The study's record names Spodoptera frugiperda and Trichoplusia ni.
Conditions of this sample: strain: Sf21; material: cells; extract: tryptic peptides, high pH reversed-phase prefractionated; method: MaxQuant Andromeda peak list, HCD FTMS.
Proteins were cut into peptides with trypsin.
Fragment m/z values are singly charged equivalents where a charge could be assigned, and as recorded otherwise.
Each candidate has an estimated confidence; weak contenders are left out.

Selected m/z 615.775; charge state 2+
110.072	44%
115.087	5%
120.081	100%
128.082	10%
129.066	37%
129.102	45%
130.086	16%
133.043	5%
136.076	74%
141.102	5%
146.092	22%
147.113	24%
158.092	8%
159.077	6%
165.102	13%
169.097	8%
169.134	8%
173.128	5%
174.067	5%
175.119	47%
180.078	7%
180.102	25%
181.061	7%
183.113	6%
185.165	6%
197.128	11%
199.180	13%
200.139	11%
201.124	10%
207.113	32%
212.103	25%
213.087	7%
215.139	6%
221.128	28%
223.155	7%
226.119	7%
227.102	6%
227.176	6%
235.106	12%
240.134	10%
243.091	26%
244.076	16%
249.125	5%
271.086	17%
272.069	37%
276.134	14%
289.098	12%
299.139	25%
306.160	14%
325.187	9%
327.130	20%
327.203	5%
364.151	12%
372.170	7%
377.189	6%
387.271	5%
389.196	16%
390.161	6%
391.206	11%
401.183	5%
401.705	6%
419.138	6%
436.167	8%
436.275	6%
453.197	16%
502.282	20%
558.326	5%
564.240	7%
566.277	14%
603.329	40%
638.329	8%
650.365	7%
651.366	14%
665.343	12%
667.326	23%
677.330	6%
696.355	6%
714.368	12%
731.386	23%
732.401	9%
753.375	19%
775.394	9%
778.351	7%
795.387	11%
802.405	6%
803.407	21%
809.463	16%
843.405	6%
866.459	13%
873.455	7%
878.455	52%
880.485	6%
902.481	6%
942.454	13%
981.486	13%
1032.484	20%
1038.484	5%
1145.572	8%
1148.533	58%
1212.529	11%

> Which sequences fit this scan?
QC[+57.0215]FQTIM[+15.9949]MR
Posterior probability: 90%
Not ruled out: QC[+57.0215]FQTIMM[+15.9949]R - 5%
The site of the modification is ambiguous.

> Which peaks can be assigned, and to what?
{"y1": 175.119, "y2": 306.160, "y3": 453.197, "y4": 566.277, "y5": 667.326, "y6": 795.387, "y7": 942.454, "b2": 289.098, "b3": 436.167, "b6": 778.351, "y1-NH3": 158.092, "y4-CH4SO": 502.282, "y5-CH4SO": 603.329, "y6-CH4SO": 731.386, "y6-H2O 2+": 389.196, "y7-CH4SO": 878.455, "y8-CH4SO": 1038.484, "b2-H2O": 271.086, "b2-NH3": 272.069, "b3-NH3": 419.138, "imm(F)": 120.081, "imm(C(cam))": 133.043}